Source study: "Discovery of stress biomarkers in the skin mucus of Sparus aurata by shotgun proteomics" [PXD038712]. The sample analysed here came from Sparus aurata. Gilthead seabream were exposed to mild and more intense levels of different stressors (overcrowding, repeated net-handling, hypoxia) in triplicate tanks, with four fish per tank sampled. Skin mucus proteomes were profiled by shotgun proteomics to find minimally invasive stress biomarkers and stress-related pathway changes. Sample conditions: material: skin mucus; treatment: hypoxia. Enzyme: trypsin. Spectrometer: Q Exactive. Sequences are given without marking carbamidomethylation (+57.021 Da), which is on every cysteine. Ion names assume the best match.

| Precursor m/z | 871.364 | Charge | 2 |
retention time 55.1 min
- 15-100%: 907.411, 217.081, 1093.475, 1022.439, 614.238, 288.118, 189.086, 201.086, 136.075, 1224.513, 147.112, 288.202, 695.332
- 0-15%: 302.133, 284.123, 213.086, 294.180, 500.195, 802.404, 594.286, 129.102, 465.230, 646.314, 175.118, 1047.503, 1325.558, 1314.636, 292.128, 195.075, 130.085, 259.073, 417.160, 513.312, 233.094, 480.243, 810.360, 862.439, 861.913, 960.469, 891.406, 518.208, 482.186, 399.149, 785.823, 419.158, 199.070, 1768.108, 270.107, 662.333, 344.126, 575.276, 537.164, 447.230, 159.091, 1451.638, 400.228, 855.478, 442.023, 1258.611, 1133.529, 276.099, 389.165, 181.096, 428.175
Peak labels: y1 +K 147.112, y2 +F 294.180, y4 +AD 480.243, y5 +N 594.286, y6 +T 695.332, y7 +D 810.360, y8 +P 907.411, y9 +D 1022.439, y10 +A 1093.475, y11 +M 1224.513, y12 +T 1325.558, b2 +SE 217.081, b3 +A 288.118, b4 +E 417.160, b5 +T 518.208, y1-H2O 129.102, y1-NH3 130.085, b2-H2O 199.070, b3-H2O 270.107, b4-H2O 399.149, b5-H2O 500.195, a2 189.086, a4 389.165, int(EA) 201.086, int(DP) 213.086, int(TM) 233.094, int(ADP) 284.123, int(AET) 302.133, int(TMAD) 419.158, int(PDTN) 428.175, int(PDTNAD) 614.238
Proposed peptide: SEAETMADPDTNADFK
Reliability: confident, 99%
Molecular formula: C71H108N18O31S
Monoisotopic mass: 1740.7149 Da
Intensity explained: 67%
Bonds covered: 13 of 15
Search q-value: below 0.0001
Organism: Sparus aurata
Precursor neutral mass: 1740.713 Da